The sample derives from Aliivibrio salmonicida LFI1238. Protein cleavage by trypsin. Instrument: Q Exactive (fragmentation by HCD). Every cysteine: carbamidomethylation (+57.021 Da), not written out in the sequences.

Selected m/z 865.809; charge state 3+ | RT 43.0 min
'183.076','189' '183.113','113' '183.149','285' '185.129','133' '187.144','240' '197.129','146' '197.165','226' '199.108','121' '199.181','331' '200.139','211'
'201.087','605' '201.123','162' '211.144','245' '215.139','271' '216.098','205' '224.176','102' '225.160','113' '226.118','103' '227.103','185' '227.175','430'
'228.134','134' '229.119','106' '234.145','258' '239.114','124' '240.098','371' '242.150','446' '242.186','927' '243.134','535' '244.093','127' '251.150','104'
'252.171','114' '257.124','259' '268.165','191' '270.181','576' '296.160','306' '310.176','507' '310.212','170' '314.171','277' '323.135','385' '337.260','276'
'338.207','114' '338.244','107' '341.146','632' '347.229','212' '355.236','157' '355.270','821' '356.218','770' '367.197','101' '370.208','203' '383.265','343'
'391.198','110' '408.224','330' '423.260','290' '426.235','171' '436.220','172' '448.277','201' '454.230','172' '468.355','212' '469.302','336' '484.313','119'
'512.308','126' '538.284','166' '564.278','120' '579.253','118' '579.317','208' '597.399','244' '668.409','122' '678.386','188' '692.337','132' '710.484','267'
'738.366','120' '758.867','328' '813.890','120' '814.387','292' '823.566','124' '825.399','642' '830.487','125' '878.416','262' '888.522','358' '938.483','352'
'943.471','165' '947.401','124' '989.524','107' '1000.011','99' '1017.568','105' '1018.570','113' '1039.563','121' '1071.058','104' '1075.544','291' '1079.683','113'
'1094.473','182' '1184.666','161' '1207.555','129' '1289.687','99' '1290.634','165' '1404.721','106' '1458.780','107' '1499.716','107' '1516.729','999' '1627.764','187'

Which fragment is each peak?
310.176 = y2 +YK, 423.260 = y3 +L, 538.284 = y4 +D, 738.366 = y6 +AE, 825.399 = y7 +S, 938.483 = y8 +I, 1075.544 = y9 +H, 1290.634 = y11 +SQ, 1516.729 = y13 +PE, 758.867 = y13^2, 943.471 = y16^2 +LQQ, 1000.011 = y17^2 +I, 242.186 = b2 +LK, 355.270 = b3 +I, 468.355 = b4 +L, 597.399 = b5 +E, 710.484 = b6 +I, 823.566 = b7 +L, 1079.683 = b9 +QQ, 1627.764 = y14-NH3, 813.890 = y14-H2O^2, 814.387 = y14-NH3^2, 878.416 = y15-NH3^2, 224.176 = b2-H2O, 225.160 = b2-NH3, 337.260 = b3-H2O, 338.244 = b3-NH3, 347.229 = b6-NH3^2, 338.207 = int(ILE-H2O), 355.236 = int(ILQ), 356.218 = int(ILE), 370.208 = int(LQQ), 469.302 = int(ILEI), 484.313 = int(KILE), 579.253 = int(PESQH), 692.337 = int(PESQHI)

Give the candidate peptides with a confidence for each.
LKILEILQQPESQHISAEDLYK
Match confidence: 99%
Likely co-fragmented peptide: EALANTVVDM[Oxidation]KDGDVEPIVMTLSK, 3+, precursor 864.44. Ions: 201.087 = b2, 234.145 = y2, 314.171 = b3, 448.277 = y4, 579.317 = y5, 678.386 = y6, 888.522 = y8, 1017.568 = y9